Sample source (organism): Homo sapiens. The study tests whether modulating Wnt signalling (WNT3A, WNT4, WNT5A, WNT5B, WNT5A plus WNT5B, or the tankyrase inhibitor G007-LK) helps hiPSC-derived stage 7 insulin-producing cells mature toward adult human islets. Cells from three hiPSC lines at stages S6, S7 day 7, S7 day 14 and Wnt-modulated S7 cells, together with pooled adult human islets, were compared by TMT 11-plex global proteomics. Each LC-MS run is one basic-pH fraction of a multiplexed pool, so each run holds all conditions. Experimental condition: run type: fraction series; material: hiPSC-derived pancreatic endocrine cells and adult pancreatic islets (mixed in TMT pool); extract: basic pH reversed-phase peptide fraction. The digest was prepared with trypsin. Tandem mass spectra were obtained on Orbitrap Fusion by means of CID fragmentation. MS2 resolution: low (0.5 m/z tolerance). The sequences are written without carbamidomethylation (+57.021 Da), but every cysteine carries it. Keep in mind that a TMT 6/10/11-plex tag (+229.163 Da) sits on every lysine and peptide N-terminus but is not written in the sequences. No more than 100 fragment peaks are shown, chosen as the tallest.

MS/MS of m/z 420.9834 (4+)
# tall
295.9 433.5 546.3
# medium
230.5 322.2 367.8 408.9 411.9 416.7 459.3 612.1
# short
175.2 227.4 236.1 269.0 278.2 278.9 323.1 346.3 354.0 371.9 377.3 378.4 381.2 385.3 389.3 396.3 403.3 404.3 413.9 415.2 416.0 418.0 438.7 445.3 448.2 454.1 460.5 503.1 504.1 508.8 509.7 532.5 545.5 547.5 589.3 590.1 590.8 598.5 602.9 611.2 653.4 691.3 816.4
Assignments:
175.2,y1+ +R
322.2,y2+ +F
459.3,y3+ +H
295.9,y4++ +M
816.4,y6+ +PE
408.9,y6++
367.8,b2++ +FK
433.5,b3++ +M
546.3,b5++ +PE
612.1,b6++ +M
460.5,y3+ 13C
Peptide candidates:
1. FKMPEMHFR: 99%
Molecular formula: C72[13C]8H123N17[15N]2O16S2 | Monoisotopic mass: 1679.9046 Da | Mass error: -0.0 ppm | Backbone bonds with an ion: 6 of 8 | Protein match: Neuroblast differentiation-associated protein AHNAK (AHNAK, Q09666) | Precursor neutral mass: 1679.904 Da | Order not shown by the fragments: F1-K2, P4-E5